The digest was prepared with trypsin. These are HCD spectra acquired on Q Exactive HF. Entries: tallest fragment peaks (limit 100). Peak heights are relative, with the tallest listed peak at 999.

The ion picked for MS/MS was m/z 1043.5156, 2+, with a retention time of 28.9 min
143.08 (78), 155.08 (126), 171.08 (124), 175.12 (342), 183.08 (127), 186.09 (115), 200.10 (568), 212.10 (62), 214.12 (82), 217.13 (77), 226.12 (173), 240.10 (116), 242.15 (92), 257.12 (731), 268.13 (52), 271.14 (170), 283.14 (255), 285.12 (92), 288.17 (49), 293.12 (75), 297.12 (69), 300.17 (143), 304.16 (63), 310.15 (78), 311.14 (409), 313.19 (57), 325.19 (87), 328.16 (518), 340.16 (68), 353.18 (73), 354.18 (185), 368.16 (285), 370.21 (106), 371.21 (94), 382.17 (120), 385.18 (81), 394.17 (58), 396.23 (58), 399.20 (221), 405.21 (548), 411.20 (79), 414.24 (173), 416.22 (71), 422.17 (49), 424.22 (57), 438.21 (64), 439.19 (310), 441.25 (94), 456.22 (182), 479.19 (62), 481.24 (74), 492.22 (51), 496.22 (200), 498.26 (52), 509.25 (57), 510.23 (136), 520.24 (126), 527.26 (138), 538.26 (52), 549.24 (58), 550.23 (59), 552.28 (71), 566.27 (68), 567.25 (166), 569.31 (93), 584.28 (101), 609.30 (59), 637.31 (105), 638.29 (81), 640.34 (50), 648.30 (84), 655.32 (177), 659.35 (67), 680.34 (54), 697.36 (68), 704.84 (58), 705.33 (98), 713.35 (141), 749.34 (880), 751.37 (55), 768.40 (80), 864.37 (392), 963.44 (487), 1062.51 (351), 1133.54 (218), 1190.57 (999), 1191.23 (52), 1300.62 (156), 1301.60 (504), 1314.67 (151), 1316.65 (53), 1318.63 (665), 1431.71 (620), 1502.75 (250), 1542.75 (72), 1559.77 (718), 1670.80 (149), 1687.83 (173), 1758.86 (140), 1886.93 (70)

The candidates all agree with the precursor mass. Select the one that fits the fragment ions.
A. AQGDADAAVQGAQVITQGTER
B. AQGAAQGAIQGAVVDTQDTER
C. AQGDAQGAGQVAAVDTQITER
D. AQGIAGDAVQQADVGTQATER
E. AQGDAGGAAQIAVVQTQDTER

B
Count of matched b and y ions: 6 for A, 26 for B, 7 for C, 9 for D and 9 for E.

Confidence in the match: firm
Fragment ions: 175.12 y1, 304.16 y2, 405.21 y3, 520.24 y4, 648.30 y5, 749.34 y6, 864.37 y7, 963.44 y8, 1062.51 y9, 1133.54 y10, 1190.57 y11, 1318.63 y12, 1431.71 y13, 1502.75 y14, 1559.77 y15, 1687.83 y16, 1758.86 y17, 1886.93 y19, 200.10 b2, 257.12 b3, 328.16 b4, 399.20 b5, 527.26 b6, 584.28 b7, 655.32 b8, 768.40 b9, 1300.62 y12-H2O, 1301.60 y12-NH3, 1542.75 y15-NH3, 1670.80 y16-NH3, 183.08 b2-NH3, 240.10 b3-NH3, 310.15 b4-H2O, 311.14 b4-NH3, 382.17 b5-NH3, 509.25 b6-H2O, 510.23 b6-NH3, 566.27 b7-H2O, 567.25 b7-NH3, 637.31 b8-H2O, 638.29 b8-NH3, 751.37 b9-NH3, 300.17 a4, 371.21 a5, 143.08 int(AA), 186.09 int(QG), 242.15 int(IQ), 271.14 int(AAQ), 313.19 int(AIQ)